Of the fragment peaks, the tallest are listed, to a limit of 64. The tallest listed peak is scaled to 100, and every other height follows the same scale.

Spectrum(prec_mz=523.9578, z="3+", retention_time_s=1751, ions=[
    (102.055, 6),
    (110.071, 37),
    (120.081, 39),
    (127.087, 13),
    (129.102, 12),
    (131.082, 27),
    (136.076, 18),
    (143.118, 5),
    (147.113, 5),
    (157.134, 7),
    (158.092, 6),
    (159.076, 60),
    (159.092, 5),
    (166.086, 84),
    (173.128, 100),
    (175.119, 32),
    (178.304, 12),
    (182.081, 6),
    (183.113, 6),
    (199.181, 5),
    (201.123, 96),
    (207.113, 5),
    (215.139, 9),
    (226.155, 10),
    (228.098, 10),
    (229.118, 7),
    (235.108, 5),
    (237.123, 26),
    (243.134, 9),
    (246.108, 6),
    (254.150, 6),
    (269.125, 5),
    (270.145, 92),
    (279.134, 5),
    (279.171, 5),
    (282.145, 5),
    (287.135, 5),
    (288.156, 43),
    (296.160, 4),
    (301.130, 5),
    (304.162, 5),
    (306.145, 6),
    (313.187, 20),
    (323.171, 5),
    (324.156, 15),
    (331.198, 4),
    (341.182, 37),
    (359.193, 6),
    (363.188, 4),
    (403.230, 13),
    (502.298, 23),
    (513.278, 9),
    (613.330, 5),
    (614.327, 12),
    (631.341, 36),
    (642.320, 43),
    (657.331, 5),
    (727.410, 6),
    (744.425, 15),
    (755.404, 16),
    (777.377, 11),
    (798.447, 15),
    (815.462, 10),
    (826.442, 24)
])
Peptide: IRNEEIAIEVVER - confident, 99%
PTMs: none | Chemical formula: C67H116N20O23 | Monoisotopic mass: 1568.8522 Da | Mass error: -0.4 ppm | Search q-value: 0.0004 | Protein match: Band 7 domain-containing protein (O3P69_015469, A0AAW0T799) | Protein's organism: Scylla paramamosain
Peak identities:
102.055  Imm-E
127.087  b2-NH3++
158.092  y1-NH3+
175.119  y1+
287.135  y2-NH3+
304.162  y2+
403.230  y3+
502.298  y4+
513.278  b4+
613.330  y5-H2O+
614.327  a5+
631.341  y5+
642.320  b5+
727.410  a6+
744.425  y6+
755.404  b6+
798.447  a7+
815.462  y7+
826.442  b7+

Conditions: The sample analysed here came from Scylla paramamosain. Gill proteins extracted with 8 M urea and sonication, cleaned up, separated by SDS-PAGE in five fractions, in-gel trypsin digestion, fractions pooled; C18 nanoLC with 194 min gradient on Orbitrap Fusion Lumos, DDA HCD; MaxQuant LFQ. The protease used was trypsin. Instrument: Orbitrap Fusion Lumos; fragmentation: HCD.